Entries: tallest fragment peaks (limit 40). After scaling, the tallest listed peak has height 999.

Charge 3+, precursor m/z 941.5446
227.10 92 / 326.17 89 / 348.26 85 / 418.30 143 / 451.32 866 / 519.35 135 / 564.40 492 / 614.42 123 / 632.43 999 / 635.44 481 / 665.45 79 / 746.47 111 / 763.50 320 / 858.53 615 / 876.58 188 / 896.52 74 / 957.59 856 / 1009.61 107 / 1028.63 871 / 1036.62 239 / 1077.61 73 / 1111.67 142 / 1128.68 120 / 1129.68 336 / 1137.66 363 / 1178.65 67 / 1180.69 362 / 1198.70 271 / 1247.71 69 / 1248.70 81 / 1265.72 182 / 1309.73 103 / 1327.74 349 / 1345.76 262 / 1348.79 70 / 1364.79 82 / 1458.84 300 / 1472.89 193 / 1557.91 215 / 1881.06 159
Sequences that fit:
1. [TMTpro]-ITIPEVATSELVQTC[Carbamidomethyl]LQAIK[TMTpro]: secure
Modified residues: a TMTpro tag on the N-terminus, carbamidomethylation on C15 and a TMTpro tag on K20
Formula: C113[13C]14H218N26[15N]4O38S
Explained intensity: 86%
Protein: Anaphase-promoting complex subunit 1 (Anapc1, A6HQ36)
Residues: 607-626
Neutral mass: 2821.612 Da
Order taken from the database: P4-E5, S9-E10
Peak annotations: 227.10 is int PE; 326.17 is int PEV; 418.30 is b1; 451.32 is y1; 519.35 is b2; 564.40 is y2; 614.42 is b3-H2O; 632.43 is b3; 635.44 is y3; 746.47 is y4-NH3; 763.50 is y4; 858.53 is b5; 876.58 is y5; 957.59 is b6; 1028.63 is b7; 1036.62 is y6; 1111.67 is b8-H2O; 1129.68 is b8; 1137.66 is y7; 1198.70 is b9-H2O; 1247.71 is y8-H2O; 1248.70 is y8-NH3; 1265.72 is y8; 1327.74 is b10-H2O; 1345.76 is b10; 1364.79 is y9; 1458.84 is b11; 1557.91 is b12

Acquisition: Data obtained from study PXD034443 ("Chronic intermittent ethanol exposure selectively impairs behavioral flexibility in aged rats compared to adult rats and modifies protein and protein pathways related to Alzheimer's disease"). Species sampled: Rattus norvegicus. Recorded for this sample: material: hippocampus; time: young adult (8 weeks old at start); tmt mix: ethanol gavage and water gavage rats; fraction: 10. Proteolytic enzyme: trypsin. Data acquired on Q Exactive HF.